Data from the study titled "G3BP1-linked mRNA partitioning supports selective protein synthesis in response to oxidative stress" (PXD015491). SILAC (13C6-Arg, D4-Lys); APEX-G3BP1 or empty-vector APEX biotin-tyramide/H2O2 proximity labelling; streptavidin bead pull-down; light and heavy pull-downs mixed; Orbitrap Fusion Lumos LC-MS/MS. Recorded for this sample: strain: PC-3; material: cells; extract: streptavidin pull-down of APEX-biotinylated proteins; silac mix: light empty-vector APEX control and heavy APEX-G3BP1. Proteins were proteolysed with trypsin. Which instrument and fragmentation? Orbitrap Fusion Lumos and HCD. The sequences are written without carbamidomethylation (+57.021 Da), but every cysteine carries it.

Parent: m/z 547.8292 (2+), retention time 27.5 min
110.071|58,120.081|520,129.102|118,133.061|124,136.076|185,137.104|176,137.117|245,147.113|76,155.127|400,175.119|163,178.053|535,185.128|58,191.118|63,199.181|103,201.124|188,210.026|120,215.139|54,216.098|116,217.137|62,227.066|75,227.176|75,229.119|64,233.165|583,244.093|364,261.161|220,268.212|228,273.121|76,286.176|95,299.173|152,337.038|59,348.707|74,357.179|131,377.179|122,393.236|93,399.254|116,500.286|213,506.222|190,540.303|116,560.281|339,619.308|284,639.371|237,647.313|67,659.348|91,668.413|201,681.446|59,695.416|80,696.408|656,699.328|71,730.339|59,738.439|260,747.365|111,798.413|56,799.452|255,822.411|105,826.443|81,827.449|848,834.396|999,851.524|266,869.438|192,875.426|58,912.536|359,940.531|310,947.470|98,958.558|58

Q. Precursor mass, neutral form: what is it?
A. 1093.644 Da. Working: subtract the proton mass 1.00728 from the m/z, then multiply by 2.

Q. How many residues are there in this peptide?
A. 9 residues in total.

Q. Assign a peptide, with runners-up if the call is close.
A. R[Label:13C(6)15N(4)]IGYPVMIK[Label:13C(6)15N(2)] - near certain, 99%

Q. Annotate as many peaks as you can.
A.
y(1): 155.127
y(2): 268.212
y(3): 399.254
b(4): 500.286
b(5)++: 299.173
b(6): 696.408
b(6)++: 348.707
b(7): 827.449
b(8): 940.531
y(1)-H2O: 137.117
a(6): 668.413
a(7): 799.452
a(8): 912.536
immonium Y: 136.076